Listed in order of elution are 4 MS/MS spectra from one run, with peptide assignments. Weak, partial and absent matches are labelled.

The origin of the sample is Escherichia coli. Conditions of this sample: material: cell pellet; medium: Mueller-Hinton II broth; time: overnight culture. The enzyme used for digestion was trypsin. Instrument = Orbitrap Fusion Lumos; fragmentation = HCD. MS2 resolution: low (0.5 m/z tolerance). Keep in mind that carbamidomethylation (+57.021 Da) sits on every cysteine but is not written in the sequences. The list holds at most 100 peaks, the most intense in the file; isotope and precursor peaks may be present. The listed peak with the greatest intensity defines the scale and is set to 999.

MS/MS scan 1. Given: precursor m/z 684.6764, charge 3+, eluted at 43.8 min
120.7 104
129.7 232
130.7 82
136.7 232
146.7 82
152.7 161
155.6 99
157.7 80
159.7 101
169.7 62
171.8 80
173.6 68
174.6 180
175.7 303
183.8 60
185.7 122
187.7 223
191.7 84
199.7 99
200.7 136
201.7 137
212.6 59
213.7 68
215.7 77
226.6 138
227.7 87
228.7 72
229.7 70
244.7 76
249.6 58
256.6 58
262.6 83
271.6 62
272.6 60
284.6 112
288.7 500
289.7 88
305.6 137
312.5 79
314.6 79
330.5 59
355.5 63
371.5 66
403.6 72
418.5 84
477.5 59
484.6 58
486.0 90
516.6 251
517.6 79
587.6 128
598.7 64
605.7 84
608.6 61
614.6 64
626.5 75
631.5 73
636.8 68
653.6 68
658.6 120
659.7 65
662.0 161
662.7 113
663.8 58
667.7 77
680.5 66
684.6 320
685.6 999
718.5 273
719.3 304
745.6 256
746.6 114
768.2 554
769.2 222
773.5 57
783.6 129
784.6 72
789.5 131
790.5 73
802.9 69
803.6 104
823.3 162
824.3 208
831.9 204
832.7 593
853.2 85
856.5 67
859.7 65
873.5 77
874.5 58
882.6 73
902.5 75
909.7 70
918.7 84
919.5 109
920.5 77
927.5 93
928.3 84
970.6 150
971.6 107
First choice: NW[Trp->Kynurenin]IDKEEYPQSAAIDLR, 90%
Assigned peaks:
  288.7 y2 +LR
  403.6 y3 +D
  516.6 y4 +I
  587.6 y5 +A
  658.6 y6 +A
  745.6 y7 +S
  486.0 y9++ +PQ
  418.5 b3 +NW[Trp->Kynurenin]I
  517.6 y4 M+1
  659.7 y6 M+1
  746.6 y7 M+1

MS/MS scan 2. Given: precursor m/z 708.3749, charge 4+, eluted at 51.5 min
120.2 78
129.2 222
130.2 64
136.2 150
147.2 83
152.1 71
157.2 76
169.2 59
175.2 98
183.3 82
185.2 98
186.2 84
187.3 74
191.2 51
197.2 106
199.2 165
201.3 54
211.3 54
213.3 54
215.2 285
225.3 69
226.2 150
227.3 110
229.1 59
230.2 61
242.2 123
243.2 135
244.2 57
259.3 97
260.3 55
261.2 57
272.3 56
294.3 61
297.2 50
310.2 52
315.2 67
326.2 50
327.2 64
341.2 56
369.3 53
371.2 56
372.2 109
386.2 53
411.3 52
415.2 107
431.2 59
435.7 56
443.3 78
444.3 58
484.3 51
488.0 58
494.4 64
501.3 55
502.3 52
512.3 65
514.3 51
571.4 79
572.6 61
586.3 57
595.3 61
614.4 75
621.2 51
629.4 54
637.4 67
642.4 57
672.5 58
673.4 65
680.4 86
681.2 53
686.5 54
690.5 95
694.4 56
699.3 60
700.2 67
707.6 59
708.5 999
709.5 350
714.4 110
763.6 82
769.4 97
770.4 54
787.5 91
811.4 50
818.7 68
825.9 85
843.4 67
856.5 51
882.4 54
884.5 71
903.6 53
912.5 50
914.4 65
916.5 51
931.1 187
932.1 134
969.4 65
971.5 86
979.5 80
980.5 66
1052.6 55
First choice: ELIDAGKELPQYIKDHPIYYAGPAK at M+1, 85%; alternatively ELIDAGKELPQ[Deamidated]YIKDHPIYYAGPAK, 5%
Organism: Escherichia coli
Assigned peaks for the leading candidate:
  147.2 y1 +K
  315.2 y3 +PA
  372.2 y4 +G
  443.3 y5 +A
  769.4 y7 +YY
  979.5 y9 +PI
  680.4 y12++ +KDH
  818.7 y14++ +YI
  931.1 y16++ +PQ
  787.5 y21+++
  243.2 b2 +EL
  856.5 b8
  129.2 y1-H2O
  297.2 y3-H2O
  215.2 a2
  136.2 Imm-Y
  770.4 y7 M+1

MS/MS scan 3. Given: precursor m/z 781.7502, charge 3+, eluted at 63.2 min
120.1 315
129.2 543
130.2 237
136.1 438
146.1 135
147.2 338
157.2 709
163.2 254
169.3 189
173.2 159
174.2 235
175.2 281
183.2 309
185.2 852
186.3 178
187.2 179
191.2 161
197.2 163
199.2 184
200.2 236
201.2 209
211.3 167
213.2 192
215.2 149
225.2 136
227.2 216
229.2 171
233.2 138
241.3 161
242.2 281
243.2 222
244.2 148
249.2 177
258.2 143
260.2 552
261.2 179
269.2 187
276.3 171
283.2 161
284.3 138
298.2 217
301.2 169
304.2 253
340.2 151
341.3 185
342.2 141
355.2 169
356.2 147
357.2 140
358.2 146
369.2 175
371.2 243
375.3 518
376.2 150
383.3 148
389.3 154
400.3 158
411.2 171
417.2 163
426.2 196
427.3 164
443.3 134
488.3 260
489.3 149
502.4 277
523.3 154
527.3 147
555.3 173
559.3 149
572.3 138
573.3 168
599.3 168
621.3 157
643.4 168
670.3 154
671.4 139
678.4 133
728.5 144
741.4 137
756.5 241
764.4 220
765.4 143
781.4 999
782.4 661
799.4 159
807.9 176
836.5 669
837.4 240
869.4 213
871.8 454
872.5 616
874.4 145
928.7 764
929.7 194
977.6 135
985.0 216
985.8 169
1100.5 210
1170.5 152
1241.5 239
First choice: ALW[Trp->Kynurenin]LLAGSASRLPEAGEDLELK, 90%
Organism: Escherichia coli
Assigned peaks:
  147.2 y1 +K
  260.2 y2 +L
  389.3 y3 +E
  502.4 y4 +L
  874.4 y8
  1100.5 y10 +PE
  764.4 y14++
  807.9 y15++ +S
  836.5 y16++ +G
  871.8 y17++ +A
  928.7 y18++ +L
  985.0 y19++ +L
  185.2 b2 +AL
  375.3 b3 +W[Trp->Kynurenin]
  488.3 b4 +L
  129.2 y1-H2O
  242.2 y2-H2O
  728.5 y6-H2O
  157.2 a2
  376.2 b3 M+1

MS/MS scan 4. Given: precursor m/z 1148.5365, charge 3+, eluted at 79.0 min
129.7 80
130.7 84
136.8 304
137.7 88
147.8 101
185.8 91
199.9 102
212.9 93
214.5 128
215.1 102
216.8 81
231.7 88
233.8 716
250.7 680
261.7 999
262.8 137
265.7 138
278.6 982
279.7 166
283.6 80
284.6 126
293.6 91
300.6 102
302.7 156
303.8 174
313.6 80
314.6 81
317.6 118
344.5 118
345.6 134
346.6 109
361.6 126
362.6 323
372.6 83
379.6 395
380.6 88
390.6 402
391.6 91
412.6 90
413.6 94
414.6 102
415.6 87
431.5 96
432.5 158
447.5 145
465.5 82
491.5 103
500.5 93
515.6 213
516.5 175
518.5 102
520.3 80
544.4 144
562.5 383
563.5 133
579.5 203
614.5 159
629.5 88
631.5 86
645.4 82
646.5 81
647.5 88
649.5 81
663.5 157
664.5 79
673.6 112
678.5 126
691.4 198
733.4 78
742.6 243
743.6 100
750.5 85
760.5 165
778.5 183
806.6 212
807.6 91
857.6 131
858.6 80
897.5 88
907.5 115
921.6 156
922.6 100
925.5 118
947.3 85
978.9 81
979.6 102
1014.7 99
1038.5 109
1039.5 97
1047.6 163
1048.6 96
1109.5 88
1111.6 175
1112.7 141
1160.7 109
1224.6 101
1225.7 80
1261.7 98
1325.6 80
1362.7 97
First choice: NYTPYEGDESFLAGATEATTTLW[Trp->Kynurenin]DKVM[Oxidation]EGVK, 35%
Assigned peaks:
  432.5 y4
  579.5 y5 +M[Oxidation]
  678.5 y6 +V
  806.6 y7 +K
  921.6 y8 +D
  1111.6 y9 +W[Trp->Kynurenin]
  1224.6 y10 +L
  1014.7 y19++
  379.6 b3 +NYT
  562.5 y5-NH3
  750.5 b6-H2O
  380.6 b3 M+1
  563.5 y5-NH3 M+1
  807.6 y7 M+1
  1112.7 y9 M+1
  1225.7 y10 M+1